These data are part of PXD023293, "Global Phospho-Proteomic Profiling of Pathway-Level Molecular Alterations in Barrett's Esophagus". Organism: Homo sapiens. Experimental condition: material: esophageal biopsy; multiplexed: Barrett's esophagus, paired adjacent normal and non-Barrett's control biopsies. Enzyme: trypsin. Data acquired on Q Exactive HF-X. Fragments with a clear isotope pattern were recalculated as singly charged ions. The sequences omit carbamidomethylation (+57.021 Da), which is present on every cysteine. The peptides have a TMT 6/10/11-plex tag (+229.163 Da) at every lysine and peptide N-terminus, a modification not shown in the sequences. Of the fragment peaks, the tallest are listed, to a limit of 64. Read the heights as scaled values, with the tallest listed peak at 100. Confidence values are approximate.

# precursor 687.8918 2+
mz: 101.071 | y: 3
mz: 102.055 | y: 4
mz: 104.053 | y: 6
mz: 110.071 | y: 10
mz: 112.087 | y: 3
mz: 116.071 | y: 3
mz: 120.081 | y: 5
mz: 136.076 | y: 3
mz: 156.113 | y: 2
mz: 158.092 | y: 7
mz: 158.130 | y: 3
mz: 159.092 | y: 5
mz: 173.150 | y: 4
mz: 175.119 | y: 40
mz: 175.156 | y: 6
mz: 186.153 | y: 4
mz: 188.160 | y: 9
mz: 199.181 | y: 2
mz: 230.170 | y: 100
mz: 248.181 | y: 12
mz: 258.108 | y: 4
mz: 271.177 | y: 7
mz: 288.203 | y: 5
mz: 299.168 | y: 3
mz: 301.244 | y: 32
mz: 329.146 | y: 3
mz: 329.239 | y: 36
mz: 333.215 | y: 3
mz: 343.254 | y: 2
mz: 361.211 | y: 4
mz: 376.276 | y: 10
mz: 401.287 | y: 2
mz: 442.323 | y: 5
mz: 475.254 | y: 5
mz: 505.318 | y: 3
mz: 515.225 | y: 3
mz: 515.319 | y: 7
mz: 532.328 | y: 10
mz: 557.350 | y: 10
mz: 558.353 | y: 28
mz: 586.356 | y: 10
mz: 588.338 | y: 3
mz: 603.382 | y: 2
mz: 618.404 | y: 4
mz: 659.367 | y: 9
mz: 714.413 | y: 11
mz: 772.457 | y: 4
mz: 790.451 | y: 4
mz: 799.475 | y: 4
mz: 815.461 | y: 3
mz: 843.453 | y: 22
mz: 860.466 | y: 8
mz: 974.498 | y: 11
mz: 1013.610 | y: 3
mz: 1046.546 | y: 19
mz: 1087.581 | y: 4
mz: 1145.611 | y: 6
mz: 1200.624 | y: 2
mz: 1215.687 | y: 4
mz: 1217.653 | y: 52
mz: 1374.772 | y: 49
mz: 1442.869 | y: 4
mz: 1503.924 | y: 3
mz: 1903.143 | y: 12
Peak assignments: y1 (175.119), y2 (288.203), y3 (401.287), y4 (532.328), y7 (860.466), y8 (1046.546), b1 (329.239), b2 (515.319), b3 (586.356), b4 (714.413), b5 (843.453), b6 (974.498), b7 (1087.581), y1-NH3 (158.092), y2-NH3 (271.177), a1 (301.244), a5 (815.461), prec (1374.772), int QE (258.108), int AQE (329.146), int WAQE (515.225), immonium Q (101.071), immonium E (102.055), immonium M (104.053), immonium R-NH3 (112.087), immonium W (159.092), intact tag (230.170)
Sequence: VWAQEMLLR
Estimated probability: 0.99
Other possibilities: none in contention
Mods: only the fixed ones
Explained intensity: 62%
Cleavages seen: 8 of 8
Protein: Epidermal growth factor receptor kinase substrate 8-like protein 1 (EPS8L1, Q8TE68)
Taxon: Homo sapiens
Measured neutral mass: 1373.769 Da